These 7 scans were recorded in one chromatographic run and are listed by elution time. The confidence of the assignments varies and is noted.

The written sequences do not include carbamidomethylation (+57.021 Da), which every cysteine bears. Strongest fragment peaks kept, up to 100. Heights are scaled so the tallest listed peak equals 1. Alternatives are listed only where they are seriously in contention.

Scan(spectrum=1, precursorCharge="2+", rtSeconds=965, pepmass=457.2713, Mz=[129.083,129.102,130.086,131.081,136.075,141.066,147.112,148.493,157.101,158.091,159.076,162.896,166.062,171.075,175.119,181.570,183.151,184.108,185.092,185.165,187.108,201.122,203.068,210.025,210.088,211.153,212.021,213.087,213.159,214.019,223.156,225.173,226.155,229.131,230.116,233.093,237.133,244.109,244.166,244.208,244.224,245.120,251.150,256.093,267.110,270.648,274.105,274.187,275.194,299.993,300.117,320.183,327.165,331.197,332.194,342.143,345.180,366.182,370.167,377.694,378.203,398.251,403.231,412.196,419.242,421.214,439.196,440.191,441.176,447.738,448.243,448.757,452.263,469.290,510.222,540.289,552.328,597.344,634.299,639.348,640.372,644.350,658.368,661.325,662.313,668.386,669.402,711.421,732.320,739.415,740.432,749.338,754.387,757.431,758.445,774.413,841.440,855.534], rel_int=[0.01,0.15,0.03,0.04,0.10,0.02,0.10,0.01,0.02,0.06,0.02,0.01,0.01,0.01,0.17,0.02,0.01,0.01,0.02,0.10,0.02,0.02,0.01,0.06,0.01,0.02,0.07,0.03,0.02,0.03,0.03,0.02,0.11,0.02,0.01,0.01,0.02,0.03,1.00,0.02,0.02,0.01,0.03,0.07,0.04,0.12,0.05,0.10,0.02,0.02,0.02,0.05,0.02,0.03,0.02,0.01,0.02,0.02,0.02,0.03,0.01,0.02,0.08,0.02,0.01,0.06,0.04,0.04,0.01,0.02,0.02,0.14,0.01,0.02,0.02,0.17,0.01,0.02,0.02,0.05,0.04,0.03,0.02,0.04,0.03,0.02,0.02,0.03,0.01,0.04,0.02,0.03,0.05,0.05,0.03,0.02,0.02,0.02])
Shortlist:
1) RLQAQAAR [very likely, 90%]
Modifications: none
Formula: C37H68N16O11
Precursor mass error: +3.0 ppm
Matched intensity: 14%
Species: Homo sapiens
Peak labels:
* 158.091 = y1-NH3
* 175.119 = y1
* 229.131 = y2-NH3
* 398.251 = b3
* 448.757 = prec-NH3++
* 452.263 = b4-NH3
* 469.290 = b4
* 597.344 = b5
* 644.350 = y6
* 668.386 = b6
* 711.421 = a7
* 739.415 = b7
* 757.431 = y7
Likely interfering peptide: ASDVHEVR (2+), giving b2 159.076, b3 274.105, y2 274.187, y3 403.231, y4 540.289, y6 754.387

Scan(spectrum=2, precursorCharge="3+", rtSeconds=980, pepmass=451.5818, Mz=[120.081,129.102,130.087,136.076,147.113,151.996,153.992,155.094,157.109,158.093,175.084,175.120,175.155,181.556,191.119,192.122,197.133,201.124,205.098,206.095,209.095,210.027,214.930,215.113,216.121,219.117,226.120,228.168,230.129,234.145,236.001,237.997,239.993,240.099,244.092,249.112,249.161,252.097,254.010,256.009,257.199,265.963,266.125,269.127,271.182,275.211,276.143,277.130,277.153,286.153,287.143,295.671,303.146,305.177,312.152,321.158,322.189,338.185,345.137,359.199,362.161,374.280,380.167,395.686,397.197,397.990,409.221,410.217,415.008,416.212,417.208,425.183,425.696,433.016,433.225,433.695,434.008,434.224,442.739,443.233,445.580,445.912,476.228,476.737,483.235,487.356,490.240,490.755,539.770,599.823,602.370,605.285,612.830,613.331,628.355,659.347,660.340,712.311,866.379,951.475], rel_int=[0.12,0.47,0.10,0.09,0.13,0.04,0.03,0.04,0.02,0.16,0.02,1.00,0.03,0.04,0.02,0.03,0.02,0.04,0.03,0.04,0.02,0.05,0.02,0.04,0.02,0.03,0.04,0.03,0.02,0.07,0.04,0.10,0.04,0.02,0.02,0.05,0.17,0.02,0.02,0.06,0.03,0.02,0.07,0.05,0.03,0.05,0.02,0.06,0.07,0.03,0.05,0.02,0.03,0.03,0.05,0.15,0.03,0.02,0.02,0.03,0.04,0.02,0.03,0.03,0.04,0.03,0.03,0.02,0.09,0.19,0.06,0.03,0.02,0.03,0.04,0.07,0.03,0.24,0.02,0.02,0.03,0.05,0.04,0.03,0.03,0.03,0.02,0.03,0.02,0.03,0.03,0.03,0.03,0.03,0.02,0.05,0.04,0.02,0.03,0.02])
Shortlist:
1) HQNKDQDIVKK [very likely, 90%]
Modifications: none
Formula: C57H97N19O19
Precursor mass error: +2.0 ppm
Matched intensity: 23%
Species: Homo sapiens
Peak labels:
* 129.102 = y1-H2O
* 130.087 = y1-NH3
* 147.113 = y1
* 257.199 = y2-H2O
* 266.125 = b2
* 275.211 = y2
* 303.146 = b5-H2O++
* 312.152 = b5++
* 362.161 = b3-H2O
* 374.280 = y3
* 380.167 = b3
* 425.183 = b7-NH3++
* 433.695 = b7++
* 445.580 = prec-H2O+++
* 445.912 = prec-NH3+++
* 487.356 = y4
* 490.240 = b8++
* 539.770 = b9++
* 599.823 = y10-NH3++
* 605.285 = b5-H2O
* 866.379 = b7

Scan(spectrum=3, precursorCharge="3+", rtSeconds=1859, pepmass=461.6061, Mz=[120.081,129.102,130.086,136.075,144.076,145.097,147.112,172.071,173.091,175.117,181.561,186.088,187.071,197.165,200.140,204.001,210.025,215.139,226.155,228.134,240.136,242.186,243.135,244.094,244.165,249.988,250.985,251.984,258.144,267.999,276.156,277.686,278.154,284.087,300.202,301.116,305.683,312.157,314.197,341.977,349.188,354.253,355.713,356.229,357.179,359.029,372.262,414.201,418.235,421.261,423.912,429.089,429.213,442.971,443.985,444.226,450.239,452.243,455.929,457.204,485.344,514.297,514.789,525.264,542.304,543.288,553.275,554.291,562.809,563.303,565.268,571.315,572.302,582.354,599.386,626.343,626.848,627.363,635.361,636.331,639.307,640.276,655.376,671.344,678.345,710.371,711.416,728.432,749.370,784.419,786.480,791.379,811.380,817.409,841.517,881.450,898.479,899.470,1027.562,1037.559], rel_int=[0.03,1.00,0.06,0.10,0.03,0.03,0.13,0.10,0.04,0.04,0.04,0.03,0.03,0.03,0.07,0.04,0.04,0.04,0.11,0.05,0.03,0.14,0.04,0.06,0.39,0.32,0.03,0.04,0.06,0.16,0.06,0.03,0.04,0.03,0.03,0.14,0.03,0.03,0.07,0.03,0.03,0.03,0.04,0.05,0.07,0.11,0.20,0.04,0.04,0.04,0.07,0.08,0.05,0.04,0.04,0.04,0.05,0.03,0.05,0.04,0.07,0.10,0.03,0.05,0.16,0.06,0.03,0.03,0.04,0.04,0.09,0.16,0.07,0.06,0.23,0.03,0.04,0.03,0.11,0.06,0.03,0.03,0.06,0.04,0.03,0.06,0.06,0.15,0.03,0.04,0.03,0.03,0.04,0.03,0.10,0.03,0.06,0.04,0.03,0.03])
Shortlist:
1) LKNGELENIKPK [near certain, 99%]
Modifications: none
Formula: C61H107N17O19
Precursor mass error: +2.6 ppm
Matched intensity: 51%
Species: Homo sapiens
Peak labels:
* 129.102 = y1-H2O
* 130.086 = y1-NH3
* 147.112 = y1
* 226.155 = y2-H2O
* 242.186 = b2
* 244.165 = y2
* 300.202 = y5++
* 301.116 = int. NGE
* 355.713 = y6-H2O++
* 356.229 = b3
* 357.179 = int. LEN
* 372.262 = y3
* 414.201 = int. NGEL
* 421.261 = y7++
* 423.912 = y11+++
* 455.929 = prec-NH3+++
* 485.344 = y4
* 514.297 = y9++
* 525.264 = b5-NH3
* 571.315 = y10++
* 582.354 = y5-NH3
* 599.386 = y5
* 626.848 = y11-NH3++
* 635.361 = y11++
* 655.376 = b6
* 728.432 = y6
* 784.419 = b7
* 841.517 = y7

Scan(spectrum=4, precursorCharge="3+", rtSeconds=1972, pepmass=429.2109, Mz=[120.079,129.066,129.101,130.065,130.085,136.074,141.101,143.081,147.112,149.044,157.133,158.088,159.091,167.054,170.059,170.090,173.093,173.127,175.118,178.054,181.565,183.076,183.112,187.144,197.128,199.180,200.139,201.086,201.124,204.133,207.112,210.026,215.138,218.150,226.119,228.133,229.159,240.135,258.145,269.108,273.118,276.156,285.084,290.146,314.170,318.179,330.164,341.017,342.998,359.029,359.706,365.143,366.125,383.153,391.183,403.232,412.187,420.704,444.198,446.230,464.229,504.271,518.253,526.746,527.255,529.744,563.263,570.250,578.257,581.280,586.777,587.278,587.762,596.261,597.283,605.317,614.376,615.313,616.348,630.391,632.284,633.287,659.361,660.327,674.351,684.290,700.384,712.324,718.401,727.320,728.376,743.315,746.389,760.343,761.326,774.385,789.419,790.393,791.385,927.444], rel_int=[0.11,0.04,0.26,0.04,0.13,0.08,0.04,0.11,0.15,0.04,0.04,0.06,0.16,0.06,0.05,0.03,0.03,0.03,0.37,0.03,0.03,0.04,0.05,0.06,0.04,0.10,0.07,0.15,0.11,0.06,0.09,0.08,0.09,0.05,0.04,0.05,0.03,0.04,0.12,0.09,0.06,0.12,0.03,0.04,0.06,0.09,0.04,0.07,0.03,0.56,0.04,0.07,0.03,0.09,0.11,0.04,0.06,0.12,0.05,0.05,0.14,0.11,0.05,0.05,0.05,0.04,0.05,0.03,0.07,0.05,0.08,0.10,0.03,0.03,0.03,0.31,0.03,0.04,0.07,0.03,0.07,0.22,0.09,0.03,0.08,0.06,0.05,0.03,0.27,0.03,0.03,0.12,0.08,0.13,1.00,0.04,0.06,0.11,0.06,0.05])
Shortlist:
1) LNMHMNVQNGK [very likely, 90%]
Modifications: none
Formula: C52H88N18O16S2
Precursor mass error: +3.2 ppm
Matched intensity: 18%
Species: Homo sapiens
Peak labels:
* 129.101 = y1-H2O
* 130.085 = y1-NH3
* 147.112 = y1
* 200.139 = a2
* 204.133 = y2
* 228.133 = b2
* 318.179 = y3
* 412.187 = b7-NH3++
* 420.704 = b7++
* 446.230 = y4
* 464.229 = y8++
* 529.744 = y9++
* 570.250 = b10++
* 578.257 = y10-NH3++
* 586.777 = y10++
* 587.278 = y10++ iso1
* 790.393 = y7
* 927.444 = y8

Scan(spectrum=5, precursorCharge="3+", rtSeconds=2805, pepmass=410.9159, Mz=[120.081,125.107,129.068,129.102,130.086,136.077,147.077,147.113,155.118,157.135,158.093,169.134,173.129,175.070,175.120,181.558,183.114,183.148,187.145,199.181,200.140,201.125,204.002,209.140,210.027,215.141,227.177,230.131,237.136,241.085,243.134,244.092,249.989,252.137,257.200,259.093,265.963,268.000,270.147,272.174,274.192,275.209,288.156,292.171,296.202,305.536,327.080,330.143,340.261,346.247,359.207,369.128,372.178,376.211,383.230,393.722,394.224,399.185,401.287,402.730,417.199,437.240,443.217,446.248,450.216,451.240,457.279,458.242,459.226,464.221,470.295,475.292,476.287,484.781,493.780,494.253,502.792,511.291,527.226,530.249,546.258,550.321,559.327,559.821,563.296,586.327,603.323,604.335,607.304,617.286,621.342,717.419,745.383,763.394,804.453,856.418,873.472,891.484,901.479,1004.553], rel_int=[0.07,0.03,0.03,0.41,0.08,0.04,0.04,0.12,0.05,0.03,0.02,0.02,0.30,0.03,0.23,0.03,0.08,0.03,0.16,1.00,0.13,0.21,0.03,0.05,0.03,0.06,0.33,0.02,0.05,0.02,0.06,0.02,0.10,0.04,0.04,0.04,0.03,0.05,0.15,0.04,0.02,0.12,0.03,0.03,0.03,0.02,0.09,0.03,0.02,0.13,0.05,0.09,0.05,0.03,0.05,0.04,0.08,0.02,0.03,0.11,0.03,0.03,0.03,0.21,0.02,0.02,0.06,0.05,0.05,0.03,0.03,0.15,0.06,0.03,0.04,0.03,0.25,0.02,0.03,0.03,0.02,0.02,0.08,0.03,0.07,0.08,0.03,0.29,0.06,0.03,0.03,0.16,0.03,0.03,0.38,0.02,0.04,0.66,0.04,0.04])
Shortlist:
1) LIVTSATLDAVK [likely, 75%]
Peak labels:
* 129.102 = y1-H2O
* 130.086 = y1-NH3
* 147.113 = y1
* 199.181 = a2
* 227.177 = b2
* 270.147 = int. VTS-H2O
* 288.156 = int. VTS
* 359.207 = y7++
* 393.722 = y8-H2O++
* 402.730 = y8++
* 493.780 = y10-H2O++
* 502.792 = y10++
* 550.321 = y11-H2O++
* 559.327 = y11++
* 717.419 = y7
* 804.453 = y8
* 1004.553 = y10

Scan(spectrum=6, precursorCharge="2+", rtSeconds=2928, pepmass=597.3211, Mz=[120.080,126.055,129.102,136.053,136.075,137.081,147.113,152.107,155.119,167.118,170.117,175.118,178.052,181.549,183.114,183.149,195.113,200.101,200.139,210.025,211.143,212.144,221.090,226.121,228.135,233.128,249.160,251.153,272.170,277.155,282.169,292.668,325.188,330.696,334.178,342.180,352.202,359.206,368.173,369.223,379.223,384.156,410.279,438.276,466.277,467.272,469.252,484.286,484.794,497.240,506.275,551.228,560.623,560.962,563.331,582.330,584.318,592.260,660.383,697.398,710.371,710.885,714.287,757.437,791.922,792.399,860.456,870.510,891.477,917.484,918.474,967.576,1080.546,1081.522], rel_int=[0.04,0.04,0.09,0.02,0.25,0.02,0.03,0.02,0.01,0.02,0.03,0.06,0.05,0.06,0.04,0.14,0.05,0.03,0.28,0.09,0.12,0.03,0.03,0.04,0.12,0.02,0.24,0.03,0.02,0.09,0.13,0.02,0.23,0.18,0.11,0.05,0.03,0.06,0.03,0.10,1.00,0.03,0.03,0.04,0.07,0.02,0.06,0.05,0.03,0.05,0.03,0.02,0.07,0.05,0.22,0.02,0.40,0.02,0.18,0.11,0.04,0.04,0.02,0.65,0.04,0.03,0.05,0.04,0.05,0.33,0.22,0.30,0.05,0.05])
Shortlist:
1) LYGYLPQPSR [near certain, 99%]
Modifications: none
Formula: C56H84N14O15
Precursor mass error: +3.0 ppm
Matched intensity: 26%
Species: Homo sapiens
Peak labels:
* 136.075 = imm Y
* 137.081 = imm Y iso1
* 175.118 = y1
* 249.160 = a2
* 277.155 = b2
* 334.178 = b3
* 342.180 = y3-NH3
* 359.206 = y3
* 384.156 = int. YGY
* 469.252 = y4-H2O
* 497.240 = b4
* 584.318 = y5
* 697.398 = y6
* 860.456 = y7
* 917.484 = y8
* 1080.546 = y9
Likely interfering peptide: NLPLPPPPPPR (2+), giving b2 228.135, y2 272.170, b3 325.188, y3 369.223, y4 466.277, y5 563.331, y6 660.383, y7 757.437, y9 967.576

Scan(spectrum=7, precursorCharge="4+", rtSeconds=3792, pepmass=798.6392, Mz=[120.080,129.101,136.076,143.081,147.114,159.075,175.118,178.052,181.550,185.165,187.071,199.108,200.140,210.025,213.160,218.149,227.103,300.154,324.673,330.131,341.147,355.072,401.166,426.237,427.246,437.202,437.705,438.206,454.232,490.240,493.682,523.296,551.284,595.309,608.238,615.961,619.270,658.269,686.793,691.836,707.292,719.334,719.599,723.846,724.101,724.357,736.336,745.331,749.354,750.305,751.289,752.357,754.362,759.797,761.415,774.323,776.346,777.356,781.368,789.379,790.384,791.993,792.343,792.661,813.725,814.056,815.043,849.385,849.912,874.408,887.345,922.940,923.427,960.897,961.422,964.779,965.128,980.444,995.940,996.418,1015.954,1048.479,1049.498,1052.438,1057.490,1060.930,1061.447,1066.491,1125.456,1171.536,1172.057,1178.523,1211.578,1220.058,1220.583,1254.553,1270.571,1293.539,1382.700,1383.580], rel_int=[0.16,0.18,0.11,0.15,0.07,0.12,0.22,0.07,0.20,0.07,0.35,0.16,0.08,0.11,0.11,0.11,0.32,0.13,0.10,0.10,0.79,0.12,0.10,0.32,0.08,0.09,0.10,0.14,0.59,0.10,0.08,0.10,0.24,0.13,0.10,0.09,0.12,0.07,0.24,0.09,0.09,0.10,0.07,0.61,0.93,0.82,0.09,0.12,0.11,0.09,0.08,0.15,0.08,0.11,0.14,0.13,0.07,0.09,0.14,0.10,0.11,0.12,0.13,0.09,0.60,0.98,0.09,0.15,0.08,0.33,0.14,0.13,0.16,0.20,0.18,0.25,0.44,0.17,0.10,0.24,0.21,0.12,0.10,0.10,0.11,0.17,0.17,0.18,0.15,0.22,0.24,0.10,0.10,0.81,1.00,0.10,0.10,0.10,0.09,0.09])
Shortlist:
1) DAIPENLPPLTADFAEDKDVCKNYQEAK [near certain, 99%]
Modifications: only the fixed ones
Formula: C139H215N35O49S
Precursor mass error: +4.6 ppm
Matched intensity: 56%
Species: Bos taurus
Peak labels:
* 120.080 = imm F
* 129.101 = y1-H2O
* 136.076 = imm Y
* 147.114 = y1
* 159.075 = a2
* 187.071 = b2
* 200.140 = y2-H2O
* 218.149 = y2
* 300.154 = b3
* 341.147 = int. PEN
* 454.232 = int. IPEN
* 551.284 = int. PENLP
* 595.309 = int. PPLTAD
* 619.270 = y10-NH3++
* 691.836 = y11++
* 723.846 = y25++++
* 724.101 = y25++++ iso1
* 724.357 = y25++++ iso2
* 749.354 = y12++
* 752.357 = y6
* 781.368 = y20+++
* 813.725 = y21+++
* 814.056 = b22+++
* 849.385 = y14++
* 922.940 = y15++
* 964.779 = y25+++
* 980.444 = y16++
* 1015.954 = y17++
* 1057.490 = y18-H2O++
* 1066.491 = y18++
* 1171.536 = y20++
* 1211.578 = b22-H2O++
* 1220.058 = y21++
* 1220.583 = b22++
* 1382.700 = y11

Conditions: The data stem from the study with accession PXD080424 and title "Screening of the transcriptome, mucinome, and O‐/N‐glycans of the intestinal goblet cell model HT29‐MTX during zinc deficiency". Biological source: Homo sapiens. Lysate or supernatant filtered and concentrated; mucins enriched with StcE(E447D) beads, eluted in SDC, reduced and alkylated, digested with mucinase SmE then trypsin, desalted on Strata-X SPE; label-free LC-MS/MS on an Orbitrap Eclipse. The protease used was trypsin. Acquisition: HCD on Orbitrap Eclipse.